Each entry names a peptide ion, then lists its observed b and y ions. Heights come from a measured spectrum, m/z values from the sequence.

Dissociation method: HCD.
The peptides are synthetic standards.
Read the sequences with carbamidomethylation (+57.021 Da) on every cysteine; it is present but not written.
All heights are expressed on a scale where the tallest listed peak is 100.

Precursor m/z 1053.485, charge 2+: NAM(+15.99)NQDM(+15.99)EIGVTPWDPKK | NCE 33
147.113   8 [y1]
275.208   5 [y2]
333.123   17 [b3]
372.261   100 [y3]
447.166   8 [b4]
487.287   15 [y4]
770.420   73 [y6]
871.467   38 [y7]
966.329   6 [b8]
970.536   6 [y8]
1027.557   52 [y9]
1140.641   17 [y10]
1269.684   9 [y11]
1416.719   7 [y12]

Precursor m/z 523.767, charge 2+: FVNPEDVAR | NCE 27
175.119   3 [y1]
246.156   4 [y2]
247.144   48 [b2]
343.677   25 [y6++]
345.224   6 [y3]
361.187   25 [b3]
400.698   30 [y7++]
450.233   1 [y8++]
458.240   3 [b4]
460.251   6 [y4]
589.294   5 [y5]
686.347   100 [y6]
800.390   91 [y7]
801.378   25 [b7]
899.458   5 [y8]

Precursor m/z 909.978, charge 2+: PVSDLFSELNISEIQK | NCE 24
147.113   28 [y1]
197.128   60 [b2]
275.171   26 [y2]
388.255   30 [y3]
399.187   45 [b4]
512.271   59 [b5]
604.330   87 [y5]
659.340   50 [b6]
746.372   24 [b7]
831.457   39 [y7]
875.415   29 [b8]
944.541   32 [y8]
1073.584   25 [y9]
1160.616   100 [y10]
1215.626   39 [b11]
1307.684   98 [y11]
1622.827   45 [y14]

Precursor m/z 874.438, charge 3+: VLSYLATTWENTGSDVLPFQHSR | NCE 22
175.119   3 [y1]
213.160   23 [b2]
300.192   8 [b3]
386.198   6 [y6++]
442.741   3 [y7++]
463.255   9 [b4]
576.339   13 [b5]
621.815   2 [y11++]
647.376   7 [b6]
729.360   6 [y13++]
771.390   16 [y6]
793.882   15 [y14++]
886.921   38 [y15++]
937.445   23 [y16++]
987.969   57 [y17++]
1023.487   78 [y18++]
1080.029   36 [y19++]
1161.561   18 [y20++]
1205.077   100 [y21++]
1261.619   5 [y22++]

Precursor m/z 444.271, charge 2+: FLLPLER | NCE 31
175.119   11 [y1]
257.653   19 [y4++]
261.160   46 [b2]
304.162   2 [y2]
314.195   2 [y5++]
374.244   1 [b3]
417.246   5 [y3]
514.298   100 [y4]
627.382   59 [y5]
740.466   9 [y6]

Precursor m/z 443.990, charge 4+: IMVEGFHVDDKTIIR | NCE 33
175.119   100 [y1]
201.147   8 [y3++]
245.132   17 [b2]
249.157   6 [y6+++]
288.203   23 [y2]
373.232   8 [y6++]
401.287   17 [y3]
415.231   7 [y10+++]
430.745   9 [y7++]
457.234   6 [b8++]
480.280   6 [y8++]
502.335   33 [y4]
510.275   9 [y13+++]
548.809   60 [y9++]
630.430   16 [y5]
650.854   45 [y11++]
715.375   45 [y12++]
764.910   22 [y13++]
860.484   87 [y7]
959.552   38 [y8]

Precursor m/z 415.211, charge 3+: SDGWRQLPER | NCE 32
175.119   79 [y1]
203.066   11 [b2]
304.162   4 [y2]
399.733   7 [y6++]
401.214   71 [y3]
492.772   16 [y7++]
514.298   11 [y4]
521.283   97 [y8++]
578.797   100 [y9++]
602.268   5 [b5]
642.357   15 [y5]
730.327   11 [b6]

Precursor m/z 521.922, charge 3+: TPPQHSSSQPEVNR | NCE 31
199.108   21 [b2]
307.666   39 [y5++]
388.230   13 [y3]
475.720   5 [b9++]
517.273   8 [y4]
570.773   17 [y10++]
614.326   100 [y5]
683.329   47 [y12++]
731.855   8 [y13++]
950.433   10 [b9]

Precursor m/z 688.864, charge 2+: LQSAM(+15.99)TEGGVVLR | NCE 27
175.119   10 [y1]
242.150   93 [b2]
288.203   12 [y2]
329.182   20 [b3]
387.271   15 [y3]
400.219   6 [b4]
486.340   3 [y4]
489.258   8 [y9++]
524.776   2 [y10++]
543.361   7 [y5]
547.254   6 [b5]
568.292   9 [y11++]
600.383   37 [y6]
632.322   15 [y12++]
729.425   22 [y7]
777.345   2 [b7]
830.473   37 [y8]
834.366   1 [b8]
891.388   1 [b9]
977.508   28 [y9]
990.456   2 [b10]
1048.546   21 [y10]
1089.525   2 [b11]
1135.578   100 [y11]
1202.609   1 [b12]
1263.636   1 [y12]

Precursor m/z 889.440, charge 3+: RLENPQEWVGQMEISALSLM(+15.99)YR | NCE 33
175.119   20 [y1]
338.182   13 [y2]
369.698   8 [b6++]
399.235   24 [b3]
434.220   17 [b7++]
485.218   15 [y3]
513.278   49 [b4]
527.259   29 [b8++]
576.793   15 [b9++]
598.302   31 [y4]
669.333   12 [b11++]
685.334   47 [y5]
738.389   24 [b6]
798.418   39 [y6]
867.432   100 [b7]
869.455   43 [y7]
956.487   65 [y8]
1053.511   53 [b8]
1069.571   35 [y9]
1152.580   44 [b9]
1198.614   30 [y10]
1209.601   17 [b10]
1337.660   19 [b11]
1514.734   11 [y13]
1597.743   12 [b13]

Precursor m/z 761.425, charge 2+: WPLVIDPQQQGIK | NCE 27
147.113   5 [y1]
260.197   1 [y2]
284.139   15 [b2]
317.218   5 [y3]
397.223   31 [b3]
399.727   3 [y7++]
445.277   6 [y4]
457.241   1 [y8++]
496.292   23 [b4]
513.783   2 [y9++]
563.317   1 [y10++]
573.336   4 [y5]
609.376   11 [b5]
619.859   3 [y11++]
668.385   51 [y12++]
701.394   2 [y6]
724.403   29 [b6]
798.447   100 [y7]
913.474   48 [y8]
949.514   2 [b8]
1026.558   67 [y9]
1077.573   2 [b9]
1125.626   37 [y10]
1205.631   1 [b10]
1238.710   27 [y11]
1262.653   3 [b11]
1335.763   13 [y12]
1375.737   3 [b12]

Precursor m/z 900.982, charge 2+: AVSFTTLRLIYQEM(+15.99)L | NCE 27
132.102   6 [y1]
171.113   13 [b2]
279.137   41 [y2]
408.180   23 [y3]
495.293   18 [b9++]
536.238   16 [y4]
699.302   40 [y5]
761.917   11 [b13++]
876.494   21 [b8]
989.578   16 [b9]
1102.662   100 [b10]
1265.725   60 [b11]
1295.703   11 [y10]
1393.784   36 [b12]
1522.826   40 [b13]
1630.851   8 [y13]

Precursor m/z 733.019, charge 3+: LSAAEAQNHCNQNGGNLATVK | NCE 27
147.113   8 [y1]
201.123   51 [b2]
246.181   10 [y2]
272.160   26 [b3]
343.198   17 [b4]
347.229   16 [y3]
418.266   12 [y4]
437.243   2 [y9++]
472.240   11 [b5]
501.272   1 [y10++]
531.350   4 [y5]
543.277   5 [b6]
598.759   5 [b11++]
638.309   3 [y12++]
645.393   3 [y6]
662.789   10 [b12++]
671.336   3 [b7]
702.414   9 [y7]
706.839   15 [y13++]
719.810   4 [b13++]
748.321   1 [b14++]
759.436   36 [y8]
763.860   26 [y14++]
785.379   2 [b8]
827.889   22 [y15++]
833.853   4 [b16++]
863.408   86 [y16++]
873.479   29 [y9]
890.395   1 [b17++]
922.438   2 [b9]
925.914   1 [b18++]
927.929   83 [y17++]
963.448   81 [y18++]
998.966   100 [y19++]
1001.537   6 [y10]
1025.972   3 [b20++]
1042.482   73 [y20++]
1082.468   1 [b10]
1115.580   5 [y11]
1196.511   3 [b11]
1275.611   6 [y12]
1412.670   2 [y13]

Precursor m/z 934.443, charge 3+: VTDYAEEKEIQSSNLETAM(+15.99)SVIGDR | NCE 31
175.119   40 [y1]
201.123   30 [b2]
290.146   8 [y2]
316.150   38 [b3]
347.167   96 [y3]
397.197   5 [y7++]
460.251   77 [y4]
479.214   10 [b4]
483.240   3 [y9++]
533.240   3 [b9++]
550.251   15 [b5]
559.320   23 [y5]
589.782   3 [b10++]
646.352   70 [y6]
653.812   6 [b11++]
679.293   15 [b6]
697.328   11 [b12++]
793.387   48 [y7]
797.865   8 [b14++]
808.336   16 [b7]
854.407   26 [b15++]
864.424   49 [y8]
936.431   6 [b8]
965.472   100 [y9]
1062.018   4 [y19++]
1065.474   37 [b9]
1078.489   5 [b19++]
1094.515   87 [y10]
1126.539   4 [y20++]
1162.058   6 [y21++]
1178.558   34 [b10]
1207.599   21 [y11]
1243.589   6 [y22++]
1301.103   7 [y23++]
1306.616   22 [b11]
1321.642   11 [y12]
1393.648   4 [b12]
1408.674   8 [y13]
1480.680   5 [b13]
1495.706   14 [y14]
1594.723   8 [b14]